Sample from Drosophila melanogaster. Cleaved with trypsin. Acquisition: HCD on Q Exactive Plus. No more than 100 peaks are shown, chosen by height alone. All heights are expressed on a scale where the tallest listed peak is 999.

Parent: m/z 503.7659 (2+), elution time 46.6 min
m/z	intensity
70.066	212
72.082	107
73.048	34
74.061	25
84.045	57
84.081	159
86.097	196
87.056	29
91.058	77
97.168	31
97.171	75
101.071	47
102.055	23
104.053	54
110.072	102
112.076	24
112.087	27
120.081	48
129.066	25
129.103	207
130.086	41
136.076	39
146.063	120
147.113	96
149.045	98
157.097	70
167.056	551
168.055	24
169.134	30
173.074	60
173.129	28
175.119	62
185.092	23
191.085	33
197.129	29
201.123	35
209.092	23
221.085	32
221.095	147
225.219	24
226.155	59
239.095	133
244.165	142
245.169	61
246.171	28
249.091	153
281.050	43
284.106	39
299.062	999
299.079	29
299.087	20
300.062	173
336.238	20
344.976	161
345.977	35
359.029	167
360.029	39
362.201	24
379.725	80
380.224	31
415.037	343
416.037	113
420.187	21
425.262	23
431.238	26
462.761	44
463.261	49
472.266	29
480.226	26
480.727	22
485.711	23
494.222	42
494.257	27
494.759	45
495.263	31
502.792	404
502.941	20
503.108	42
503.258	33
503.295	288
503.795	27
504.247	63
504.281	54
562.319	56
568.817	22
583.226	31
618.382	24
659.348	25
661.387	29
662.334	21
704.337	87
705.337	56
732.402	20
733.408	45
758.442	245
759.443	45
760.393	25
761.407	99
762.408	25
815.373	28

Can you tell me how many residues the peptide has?
It has 9 residues.

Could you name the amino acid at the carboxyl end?
Lysine, i.e. K.

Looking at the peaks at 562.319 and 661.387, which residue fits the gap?
Observed 99.068, residue mass 99.068, matched to valine (V).

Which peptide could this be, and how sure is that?
M[+15.9949]TPVSIQSK
Chance of being right: 99%

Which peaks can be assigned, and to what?
70.066 imm(P)
72.082 imm(V)
74.061 imm(T)
84.045 imm(Q-NH3)
84.081 imm(K-NH3)
86.097 imm(L/I)
101.071 imm(Q)
104.053 imm(M)
129.103 y1-H2O
130.086 y1-NH3
147.113 y1
185.092 b2-CH4SO
221.095 a2
249.091 b2
362.201 y3
379.725 y7 2+
380.224 y7 2+ isotope
494.759 precursor-H2O 2+
495.263 precursor-H2O 2+ isotope
562.319 y5
661.387 y6
758.442 y7
759.443 y7 isotope

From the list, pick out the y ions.
y1, y3, y5, y6 and y7.

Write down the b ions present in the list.
b2.

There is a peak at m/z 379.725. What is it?
The ion at m/z 379.725 is y7 2+, corresponding to the last 7 residues (PVSIQSK), charge 2+.

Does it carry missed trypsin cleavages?
No missed sites.